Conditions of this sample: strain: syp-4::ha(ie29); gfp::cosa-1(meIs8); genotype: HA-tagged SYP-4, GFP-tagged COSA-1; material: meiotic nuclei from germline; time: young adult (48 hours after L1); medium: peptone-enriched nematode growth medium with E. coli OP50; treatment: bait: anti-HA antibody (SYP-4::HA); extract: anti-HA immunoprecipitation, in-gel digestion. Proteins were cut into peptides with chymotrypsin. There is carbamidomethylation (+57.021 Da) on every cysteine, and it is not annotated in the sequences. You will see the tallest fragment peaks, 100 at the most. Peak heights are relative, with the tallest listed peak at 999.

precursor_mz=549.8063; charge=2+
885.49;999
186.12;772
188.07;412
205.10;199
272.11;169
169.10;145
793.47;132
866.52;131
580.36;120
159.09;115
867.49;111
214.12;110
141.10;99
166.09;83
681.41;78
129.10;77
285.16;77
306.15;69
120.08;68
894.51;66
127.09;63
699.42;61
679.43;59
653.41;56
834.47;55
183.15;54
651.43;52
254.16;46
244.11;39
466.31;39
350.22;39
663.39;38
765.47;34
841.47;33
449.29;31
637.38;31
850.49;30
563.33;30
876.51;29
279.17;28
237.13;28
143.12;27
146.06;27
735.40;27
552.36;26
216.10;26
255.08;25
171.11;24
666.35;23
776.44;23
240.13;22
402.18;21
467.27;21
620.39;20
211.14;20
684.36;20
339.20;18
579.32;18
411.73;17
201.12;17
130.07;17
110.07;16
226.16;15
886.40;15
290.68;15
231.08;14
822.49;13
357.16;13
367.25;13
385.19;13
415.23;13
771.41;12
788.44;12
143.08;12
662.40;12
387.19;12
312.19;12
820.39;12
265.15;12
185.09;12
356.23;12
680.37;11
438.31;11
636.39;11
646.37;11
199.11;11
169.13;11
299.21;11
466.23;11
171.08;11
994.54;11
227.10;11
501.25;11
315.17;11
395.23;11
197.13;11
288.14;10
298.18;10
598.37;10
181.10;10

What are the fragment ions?
y1 = 205.10 | y2 = 306.15 | y6 = 788.44 | y7 = 885.49 | b2 = 214.12 | b4 = 467.27 | b5 = 580.36 | b5++ = 290.68 | b6 = 679.43 | b7 = 793.47 | b8 = 894.51 | y2-H2O = 288.14 | y3-H2O = 402.18 | y4-H2O = 501.25 | y6-NH3 = 771.41 | y7-H2O = 867.49 | b5-NH3 = 563.33 | b6-NH3 = 662.40 | b7-NH3 = 776.44 | b8-H2O = 876.51 | a2 = 186.12 | a5 = 552.36 | a6 = 651.43 | a7 = 765.47 | a8 = 866.52 | internal VP-CO = 169.13 | internal VP = 197.13 | internal NT = 216.10 | internal PR = 254.16 | internal VNT = 315.17 | internal PRL = 367.25 | internal VPRL = 466.31 | internal PRLVNT = 681.41 | immonium W = 159.09

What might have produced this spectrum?
NVPRLVNTW, probability 0.99